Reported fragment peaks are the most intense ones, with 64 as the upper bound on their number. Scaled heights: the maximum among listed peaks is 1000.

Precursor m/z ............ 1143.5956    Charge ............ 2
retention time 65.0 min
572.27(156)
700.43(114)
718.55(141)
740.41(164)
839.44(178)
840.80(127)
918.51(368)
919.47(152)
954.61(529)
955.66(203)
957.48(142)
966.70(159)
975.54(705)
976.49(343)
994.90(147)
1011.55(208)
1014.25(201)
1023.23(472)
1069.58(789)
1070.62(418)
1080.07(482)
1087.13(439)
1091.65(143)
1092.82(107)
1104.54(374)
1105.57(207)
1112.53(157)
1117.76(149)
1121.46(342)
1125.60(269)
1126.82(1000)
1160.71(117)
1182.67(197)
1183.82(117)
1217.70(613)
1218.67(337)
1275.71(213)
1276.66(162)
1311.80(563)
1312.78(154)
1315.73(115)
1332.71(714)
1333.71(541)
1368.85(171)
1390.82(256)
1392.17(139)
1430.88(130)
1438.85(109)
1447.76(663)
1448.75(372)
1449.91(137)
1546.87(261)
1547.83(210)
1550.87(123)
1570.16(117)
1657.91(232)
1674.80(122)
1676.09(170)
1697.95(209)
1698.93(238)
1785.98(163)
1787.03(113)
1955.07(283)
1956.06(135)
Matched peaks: y4-NH3 at 572.27; y5-H2O at 700.43; y5 at 718.55; b6 at 740.41; b7 at 839.44; y7 at 918.51; y7 isotope at 919.47; b8 at 954.61; b8 isotope at 955.66; y8-H2O or y16-H2O^2+ at 957.48; y16^2+ at 966.70; y8 at 975.54; y8 isotope at 976.49; y17^2+ at 1023.23; b9 at 1069.58; b9 isotope at 1070.62; y18^2+ at 1087.13; y9 at 1104.54; y9 isotope at 1105.57; b10 at 1182.67; b10 isotope at 1183.82; y10 at 1217.70; y10 isotope at 1218.67; b11 at 1311.80; b11 isotope at 1312.78; y11-NH3 at 1315.73; y11 at 1332.71; y11 isotope at 1333.71; b12 at 1368.85; b13-NH3 at 1438.85; y12 at 1447.76; y12 isotope at 1448.75; y13 at 1546.87; y13 isotope at 1547.83; b14-H2O at 1550.87; y14-NH3 at 1657.91; y14 at 1674.80; b15 at 1697.95; b15 isotope at 1698.93; y15-NH3 at 1785.98; y15-NH3 isotope at 1787.03; b17 at 1955.07; b17 isotope at 1956.06
Proposed peptides: {"IKLEQQVDDLEGSLEQEK[+57.0215]K": "toss-up, 60%", "IKLEQQVDDLEGSLEQE[+57.0215]KK": "long shot, 10%", "something else": "long shot, 30%"}
Positional isomers that this scan does not fully resolve.
Neutral mass: 2285.177 Da

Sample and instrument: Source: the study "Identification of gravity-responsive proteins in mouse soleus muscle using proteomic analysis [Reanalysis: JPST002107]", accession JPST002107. In terms of species, the sample is from Mus musculus. Recorded for this sample: strain: C57BL/6J; material: soleus muscle; treatment: hindlimb unloading. Proteins were subjected to digestion with trypsin. Note that the instrument was LTQ Orbitrap Elite. Expect fragment mass errors of up to 0.5 m/z.